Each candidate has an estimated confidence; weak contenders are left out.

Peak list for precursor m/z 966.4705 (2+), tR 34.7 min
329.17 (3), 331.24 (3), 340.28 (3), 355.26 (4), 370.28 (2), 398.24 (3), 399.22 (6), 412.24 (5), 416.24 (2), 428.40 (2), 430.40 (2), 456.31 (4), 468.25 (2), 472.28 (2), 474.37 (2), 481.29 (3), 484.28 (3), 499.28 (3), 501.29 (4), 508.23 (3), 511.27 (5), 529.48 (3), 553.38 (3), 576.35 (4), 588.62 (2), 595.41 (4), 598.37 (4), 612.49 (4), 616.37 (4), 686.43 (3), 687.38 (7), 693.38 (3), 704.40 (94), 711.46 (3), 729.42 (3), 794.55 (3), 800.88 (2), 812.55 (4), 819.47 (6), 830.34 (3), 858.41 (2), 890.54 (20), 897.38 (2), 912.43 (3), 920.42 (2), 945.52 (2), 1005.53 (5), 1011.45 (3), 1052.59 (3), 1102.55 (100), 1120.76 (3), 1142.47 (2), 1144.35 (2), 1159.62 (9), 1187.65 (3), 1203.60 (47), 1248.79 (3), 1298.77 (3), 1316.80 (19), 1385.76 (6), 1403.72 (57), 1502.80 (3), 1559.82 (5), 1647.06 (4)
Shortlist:
* GDLSGVSLTPDADPVGFER | 0.99
Explained intensity: 77%; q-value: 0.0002; Precursor neutral mass: 1930.926 Da
Peak labels:
329.17 (3) <?>, 331.24 (3) <?>, 340.28 (3) <?>, 355.26 (4) <b4-H2O+>, 370.28 (2) <?>, 398.24 (3) <?>, 399.22 (6) <?>, 412.24 (5) <b5-H2O+>, 416.24 (2) <?>, 428.40 (2) <?>, 430.40 (2) <b5+>, 456.31 (4) <?>, 468.25 (2) <?>, 472.28 (2) <?>, 474.37 (2) <?>, 481.29 (3) <?>, 484.28 (3) <?>, 499.28 (3) <?>, 501.29 (4) <a6+>, 508.23 (3) <y4+>, 511.27 (5) <b6-H2O+>, 529.48 (3) <?>, 553.38 (3) <?>, 576.35 (4) <?>, 588.62 (2) <?>, 595.41 (4) <?>, 598.37 (4) <b7-H2O+>, 612.49 (4) <?>, 616.37 (4) <b7+>, 686.43 (3) <y6-H2O+>, 687.38 (7) <y6-NH3+>, 693.38 (3) <?>, 704.40 (94) <y6+>, 711.46 (3) <b8-H2O+>, 729.42 (3) <b8+>, 794.55 (3) <?>, 800.88 (2) <?>, 812.55 (4) <b9-H2O+>, 819.47 (6) <y7+>, 830.34 (3) <?>, 858.41 (2) <?>, 890.54 (20) <y8+>, 897.38 (2) <?>, 912.43 (3) <?>, 920.42 (2) <?>, 945.52 (2) <?>, 1005.53 (5) <y9+>, 1011.45 (3) <?>, 1052.59 (3) <?>, 1102.55 (100) <y10+>, 1120.76 (3) <?>, 1142.47 (2) <?>, 1144.35 (2) <?>, 1159.62 (9) <?>, 1187.65 (3) <?>, 1203.60 (47) <y11+>, 1248.79 (3) <?>, 1298.77 (3) <y12-H2O+>, 1316.80 (19) <y12+>, 1385.76 (6) <y13-H2O+>, 1403.72 (57) <y13+>, 1502.80 (3) <y14+>, 1559.82 (5) <y15+>, 1647.06 (4) <?>

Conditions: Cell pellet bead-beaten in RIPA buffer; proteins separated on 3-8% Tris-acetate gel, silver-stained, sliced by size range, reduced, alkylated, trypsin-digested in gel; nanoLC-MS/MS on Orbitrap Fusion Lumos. Protein cleavage by trypsin. The instrument in this experiment was Orbitrap Fusion Lumos. The fragment scans are low resolution (about ±0.5 m/z).